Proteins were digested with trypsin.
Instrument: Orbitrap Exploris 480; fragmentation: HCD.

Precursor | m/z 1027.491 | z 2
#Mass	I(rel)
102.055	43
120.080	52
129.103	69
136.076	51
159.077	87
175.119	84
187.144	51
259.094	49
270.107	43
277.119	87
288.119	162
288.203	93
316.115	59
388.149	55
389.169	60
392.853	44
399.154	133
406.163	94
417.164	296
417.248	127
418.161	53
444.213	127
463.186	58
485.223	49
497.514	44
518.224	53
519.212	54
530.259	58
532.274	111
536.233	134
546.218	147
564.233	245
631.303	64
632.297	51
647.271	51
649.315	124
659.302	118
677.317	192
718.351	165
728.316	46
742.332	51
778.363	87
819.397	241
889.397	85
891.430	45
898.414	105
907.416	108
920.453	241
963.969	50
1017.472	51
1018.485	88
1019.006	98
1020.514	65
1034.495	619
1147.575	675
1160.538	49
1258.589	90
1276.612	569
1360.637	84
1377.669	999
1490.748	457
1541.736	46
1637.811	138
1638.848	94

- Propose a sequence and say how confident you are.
  * TGEEFLTELNTTWDELR, 99%

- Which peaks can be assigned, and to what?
  1377.67 y11+, 1147.58 y9+, 1034.50 y8+, 1276.61 y10+, 1490.75 y12+, 417.16 b4+, 564.23 b5+, 920.45 y7+, 819.40 y6+, 677.32 b6+, 718.35 y5+, 288.12 b3+, 546.22 b5-H2O+, 1637.81 y13+, 536.23 a5+, 399.15 b4-H2O+, 417.25 y3+, 659.30 b6-H2O+, 532.27 y4+, 907.42 b8+, 406.16 internal EEF, 288.20 y2+, 1258.59 y10-H2O+, 1018.49 precursor-H2O++, 159.08 b2+, 778.36 b7+, 277.12 internal EF, 889.40 b8-H2O+, 175.12 y1+, 1360.64 y11-NH3+, 389.17 a4+, 316.12 internal GEE, 463.19 internal GEEF, 388.15 internal EEF-H2O, 120.08 imm F, 1017.47 y8-NH3+, 259.09 internal EE, 270.11 b3-H2O+, 102.06 imm E

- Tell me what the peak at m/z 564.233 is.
  The ion b5+ gives the peak at m/z 564.233; it corresponds to the first 5 residues (TGEEF), charge 1+.